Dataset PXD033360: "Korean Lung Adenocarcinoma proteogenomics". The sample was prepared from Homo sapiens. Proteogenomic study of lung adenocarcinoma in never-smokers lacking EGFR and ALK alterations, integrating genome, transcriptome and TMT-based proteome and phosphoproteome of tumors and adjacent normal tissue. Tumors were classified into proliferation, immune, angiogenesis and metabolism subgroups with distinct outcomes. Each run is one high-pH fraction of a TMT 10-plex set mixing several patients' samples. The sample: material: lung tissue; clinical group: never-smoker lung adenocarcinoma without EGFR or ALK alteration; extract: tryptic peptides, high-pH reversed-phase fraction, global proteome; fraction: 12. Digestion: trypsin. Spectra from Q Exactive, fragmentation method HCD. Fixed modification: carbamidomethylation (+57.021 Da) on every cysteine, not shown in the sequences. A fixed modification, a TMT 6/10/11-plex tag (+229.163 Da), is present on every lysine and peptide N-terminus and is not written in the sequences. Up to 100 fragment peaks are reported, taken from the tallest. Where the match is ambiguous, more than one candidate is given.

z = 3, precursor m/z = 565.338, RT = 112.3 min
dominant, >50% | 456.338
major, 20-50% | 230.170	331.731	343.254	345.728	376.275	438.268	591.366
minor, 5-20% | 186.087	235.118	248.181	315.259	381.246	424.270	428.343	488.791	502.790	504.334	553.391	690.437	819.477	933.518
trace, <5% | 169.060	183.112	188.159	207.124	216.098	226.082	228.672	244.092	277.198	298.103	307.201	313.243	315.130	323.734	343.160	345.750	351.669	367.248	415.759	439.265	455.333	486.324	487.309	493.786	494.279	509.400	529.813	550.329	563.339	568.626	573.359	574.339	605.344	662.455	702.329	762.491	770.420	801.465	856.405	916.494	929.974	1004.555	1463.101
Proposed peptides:
1) LLPHANEVSQK - almost certain
Mods: only the fixed ones | Intensity explained: 79% | Cleavages seen: 10 of 10 | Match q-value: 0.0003 | Species: Homo sapiens | Neutral mass: 1692.992 Da | Order taken from the database: none
Assignments: 456.338 [b2] | 591.366 [y3] | 345.728 [b4^2] | 230.170 [cleaved tag] | 376.275 [y1] | 343.254 [b1] | 438.268 [b6^2] | 553.391 [b3] | 502.790 [b7^2] | 381.246 [b5^2] | 504.334 [y2] | 933.518 [y6] | 315.259 [a1] | 235.118 [int. PH] | 428.343 [a2] | 819.477 [y5] | 186.087 [int. AN] | 315.130 [int. ANE] | 801.465 [y5-18] | 487.309 [y2-17] | 207.124 [int. PH-28] | 244.092 [int. NE] | 916.494 [y6-17] | 216.098 [int. SQ] | 494.279 [b7-17^2] | 226.082 [int. NE-18] | 343.160 [int. NEV] | 573.359 [y3-18] | 493.786 [b7-18^2] | 486.324 [y2-18] | 574.339 [y3-17]